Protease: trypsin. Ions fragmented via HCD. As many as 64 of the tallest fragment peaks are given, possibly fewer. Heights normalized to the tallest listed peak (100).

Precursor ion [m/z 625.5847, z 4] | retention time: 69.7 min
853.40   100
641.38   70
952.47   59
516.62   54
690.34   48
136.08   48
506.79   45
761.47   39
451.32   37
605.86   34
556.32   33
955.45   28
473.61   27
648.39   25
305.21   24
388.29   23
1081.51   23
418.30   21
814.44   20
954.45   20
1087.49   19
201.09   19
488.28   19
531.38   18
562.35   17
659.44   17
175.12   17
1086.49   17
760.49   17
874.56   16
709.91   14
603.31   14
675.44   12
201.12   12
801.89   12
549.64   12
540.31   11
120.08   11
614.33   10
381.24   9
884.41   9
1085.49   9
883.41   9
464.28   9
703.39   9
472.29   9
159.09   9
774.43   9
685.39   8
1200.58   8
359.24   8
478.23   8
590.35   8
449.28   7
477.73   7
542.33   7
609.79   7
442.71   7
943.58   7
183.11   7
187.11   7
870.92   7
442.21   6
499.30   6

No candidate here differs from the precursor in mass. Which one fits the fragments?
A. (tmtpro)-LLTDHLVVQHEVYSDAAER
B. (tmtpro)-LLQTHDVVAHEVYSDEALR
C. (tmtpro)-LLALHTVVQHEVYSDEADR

(tmtpro)-LLQTHDVVAHEVYSDEALR, choice B. Matched fragment ions of the b and y series: 4 for A, 24 for B and 3 for C.

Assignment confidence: 0.99
Peak annotations: [(175.12, "y1"), (359.24, "y3"), (488.28, "y4"), (603.31, "y5"), (690.34, "y6"), (853.40, "y7"), (952.47, "y8"), (1081.51, "y9"), (609.79, "y10++"), (801.89, "y14++"), (418.30, "b1"), (531.38, "b2"), (659.44, "b3"), (760.49, "b4"), (449.28, "b5++"), (506.79, "b6++"), (556.32, "b7++"), (605.86, "b8++"), (641.38, "b9++"), (709.91, "b10++"), (473.61, "b10+++"), (774.43, "b11++"), (516.62, "b11+++"), (549.64, "b12+++"), (201.09, "internal EA"), (136.08, "imm. Y"), (305.21, "cleaved tag")]